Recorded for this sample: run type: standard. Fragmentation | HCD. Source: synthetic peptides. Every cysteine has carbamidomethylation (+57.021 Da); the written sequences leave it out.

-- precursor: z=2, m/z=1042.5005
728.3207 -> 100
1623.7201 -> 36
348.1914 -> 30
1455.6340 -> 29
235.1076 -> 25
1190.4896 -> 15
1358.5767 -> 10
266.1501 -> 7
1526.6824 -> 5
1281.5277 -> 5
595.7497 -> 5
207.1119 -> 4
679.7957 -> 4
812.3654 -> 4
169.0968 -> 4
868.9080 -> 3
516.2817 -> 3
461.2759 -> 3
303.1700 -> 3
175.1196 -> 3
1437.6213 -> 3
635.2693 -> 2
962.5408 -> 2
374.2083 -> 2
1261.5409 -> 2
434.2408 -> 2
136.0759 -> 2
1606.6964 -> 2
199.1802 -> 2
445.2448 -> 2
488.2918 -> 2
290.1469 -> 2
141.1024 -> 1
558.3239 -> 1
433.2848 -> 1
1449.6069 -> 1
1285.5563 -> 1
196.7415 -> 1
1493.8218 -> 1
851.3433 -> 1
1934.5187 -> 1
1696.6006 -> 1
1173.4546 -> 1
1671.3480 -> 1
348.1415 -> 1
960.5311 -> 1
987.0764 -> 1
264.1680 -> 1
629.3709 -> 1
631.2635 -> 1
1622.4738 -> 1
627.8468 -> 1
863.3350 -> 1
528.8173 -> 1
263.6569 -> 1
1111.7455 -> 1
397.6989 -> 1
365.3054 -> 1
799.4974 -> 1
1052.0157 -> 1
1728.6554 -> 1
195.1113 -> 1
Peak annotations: {"136.08": "imm Y", "141.10": "internal PA-CO", "169.10": "internal PA", "175.12": "y1", "195.11": "internal PP", "207.11": "a2", "235.11": "b2", "266.15": "internal PAP", "290.15": "y2", "348.19": "b3", "434.24": "internal PAPPA", "461.28": "b4", "558.32": "b5", "595.75": "y11 2+", "629.37": "b6", "631.26": "y12 2+", "635.27": "y5", "679.80": "y13 2+", "728.32": "y14 2+", "812.37": "y16 2+", "851.34": "y7", "868.91": "y17 2+", "1173.45": "y11-NH3", "1190.49": "y11", "1261.54": "y12", "1358.58": "y13", "1437.62": "y14-H2O", "1455.63": "y14", "1526.68": "y15", "1606.70": "y16-NH3", "1623.72": "y16"}
Candidate: AYLLPAPPAPGNASESEEDR
Certainty: 0.99
Could also be: nothing close
Formula: C90H138N24O33
Matched intensity: 87%
Bonds covered: 12 of 19
Order not fixed by the main ion series: A1-Y2, P10-A13, S14-E15, S16-E18